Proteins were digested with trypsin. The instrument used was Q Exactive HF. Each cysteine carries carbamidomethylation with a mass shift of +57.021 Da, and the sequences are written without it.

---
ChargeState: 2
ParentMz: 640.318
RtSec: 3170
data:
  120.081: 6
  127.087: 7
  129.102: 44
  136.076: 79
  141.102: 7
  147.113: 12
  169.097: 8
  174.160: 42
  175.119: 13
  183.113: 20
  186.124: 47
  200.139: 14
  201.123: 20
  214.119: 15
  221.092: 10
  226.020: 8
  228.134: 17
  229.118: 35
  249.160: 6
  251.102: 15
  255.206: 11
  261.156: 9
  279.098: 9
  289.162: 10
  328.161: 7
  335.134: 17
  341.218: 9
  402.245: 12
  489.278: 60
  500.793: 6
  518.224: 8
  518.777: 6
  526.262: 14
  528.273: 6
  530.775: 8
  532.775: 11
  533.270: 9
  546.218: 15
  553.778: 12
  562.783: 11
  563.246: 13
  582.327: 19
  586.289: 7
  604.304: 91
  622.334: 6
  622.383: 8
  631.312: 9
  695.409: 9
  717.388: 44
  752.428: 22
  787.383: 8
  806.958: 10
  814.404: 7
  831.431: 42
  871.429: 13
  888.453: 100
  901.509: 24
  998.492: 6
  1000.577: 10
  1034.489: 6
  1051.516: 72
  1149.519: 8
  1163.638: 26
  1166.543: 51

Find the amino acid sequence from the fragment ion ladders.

From precursor m/z 640.318 and charge 2+, the neutral mass comes to 1278.621 Da.

y series, read from the C-terminus, beginning at water plus a proton (19.018):
y1 175.119: +156.101 = R
y2 289.162: +114.043 = N
y3 402.245: +113.083 = L/I
y4 489.278: +87.033 = S
y5 604.304: +115.026 = D
y6 717.388: +113.084 = L/I
y7 831.431: +114.043 = N
y8 888.453: +57.022 = G
y9 1051.516: +163.063 = Y
y10 1166.543: +115.027 = D
Last y ion to whole peptide (MH+): 113.09 = L/I

Reading from the N-terminal end, the b series starts at a proton (1.007):
b2 229.118: +228.111 = tentatively D + L/I, or E + V, or M + P, order unknown
b? 563.246: +334.128 = residues not identified by this step

Record: peptide IDYGNLDSLNR, matched; mass 1278.620 Da, calculated. The ladders do not distinguish L from I.

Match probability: 99%
Fragment ions: 175.119 y1 +R | 289.162 y2 +N | 402.245 y3 +L | 489.278 y4 +S | 604.304 y5 +D | 717.388 y6 +L | 831.431 y7 +N | 888.453 y8 +G | 1051.516 y9 +Y | 526.262 y9²⁺ | 1166.543 y10 +D | 229.118 b2 +ID | 563.246 b5 +YGN | 586.289 y5-H2O | 814.404 y7-NH3 | 871.429 y8-NH3 | 1034.489 y9-NH3 | 1149.519 y10-NH3 | 546.218 b5-NH3 | 201.123 a2 | 631.312 precursor-H2O²⁺ | 200.139 internal NL-CO | 221.092 internal YG | 228.134 internal NL | 251.102 internal DY-CO | 279.098 internal DY | 335.134 internal YGN | 136.076 Y immonium